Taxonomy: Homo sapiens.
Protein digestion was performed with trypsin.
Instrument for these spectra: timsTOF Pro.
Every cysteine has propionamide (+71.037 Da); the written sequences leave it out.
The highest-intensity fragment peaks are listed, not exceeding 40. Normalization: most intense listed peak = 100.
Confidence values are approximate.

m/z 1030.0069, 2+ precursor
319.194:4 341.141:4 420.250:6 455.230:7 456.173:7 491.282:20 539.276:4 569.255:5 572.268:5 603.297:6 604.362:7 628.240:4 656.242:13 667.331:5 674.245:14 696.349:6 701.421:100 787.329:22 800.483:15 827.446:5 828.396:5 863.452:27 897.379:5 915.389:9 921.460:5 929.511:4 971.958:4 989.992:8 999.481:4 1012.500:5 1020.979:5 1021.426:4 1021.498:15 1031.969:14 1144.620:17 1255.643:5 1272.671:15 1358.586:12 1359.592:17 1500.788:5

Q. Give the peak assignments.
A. y3 (319.19), y4 (420.25), y5 (491.28), y6 (604.36), y7 (701.42), y8 (800.48), y11 (1144.62), y12 (1272.67), y14 (1500.79), y16++ (863.45), b6 (674.25), b7 (787.33), b8 (915.39), b12 (1358.59), y12-NH3 (1255.64), b6-H2O (656.24), b8-H2O (897.38), p-NH3++ (1021.50), int. DPQD (456.17), b12 iso1 (1359.59)

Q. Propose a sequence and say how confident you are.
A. AM(ox)DPQDLQNTEVPIATTAK
Confidence in the match: 99%

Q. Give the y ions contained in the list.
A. y3, y4, y5, y6, y7, y8, y11, y12, y14 and y16.

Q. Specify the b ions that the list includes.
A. b6, b7, b8 and b12.

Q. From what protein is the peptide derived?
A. Rab3 GTPase-activating protein non-catalytic subunit (RAB3GAP2, Q9H2M9), residues 1341 to 1359.

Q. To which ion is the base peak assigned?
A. The signal at m/z 701.421 is annotated y7: the last 7 residues (PIATTAK), charge 1+.